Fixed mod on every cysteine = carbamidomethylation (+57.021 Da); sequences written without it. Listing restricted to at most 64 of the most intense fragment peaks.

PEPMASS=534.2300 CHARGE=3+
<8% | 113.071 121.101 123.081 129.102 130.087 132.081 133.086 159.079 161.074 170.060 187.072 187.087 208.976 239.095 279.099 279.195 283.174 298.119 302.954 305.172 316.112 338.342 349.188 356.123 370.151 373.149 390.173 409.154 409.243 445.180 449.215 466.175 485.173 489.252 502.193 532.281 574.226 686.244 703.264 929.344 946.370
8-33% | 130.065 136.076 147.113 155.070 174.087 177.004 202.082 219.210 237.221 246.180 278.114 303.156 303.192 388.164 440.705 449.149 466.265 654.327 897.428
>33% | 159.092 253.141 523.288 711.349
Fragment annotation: y1-18 at 129.102, y1-17 at 130.087, immonium Y at 136.076, y1 at 147.113, immonium W at 159.092, a2 at 174.087, internal GE at 187.072, b2 at 202.082, y2 at 246.180, internal GGY at 278.114, internal GEE at 316.112, b3-18 at 370.151, internal WGE at 373.149, b3 at 388.164, internal MGGY at 409.154, y3 at 409.243, y8-17^2 at 440.705, b4 at 445.180, y8^2 at 449.215, y4 at 466.265, internal WGEE at 502.193, y5 at 523.288, b5 at 574.226, y6 at 654.327, b6-17 at 686.244, b6 at 703.264, y7 at 711.349, y8 at 897.428, b8-17 at 929.344, b8 at 946.370
Peptide: NSWGEEWGMGGYVK with an M+1 precursor
Match confidence: fairly high
Chemical formula: C72H98N18O22S
Calculated mass: 1598.6824 Da
Explained intensity: 63%
Bonds covered: 12 of 13
Protein match: Procathepsin L (CTSL, P07711)
Position in protein: 300-313
Residues the ladder does not order: N1-S2

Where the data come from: Sample source (organism): Homo sapiens. Digestion: trypsin. The method of fragmentation was HCD.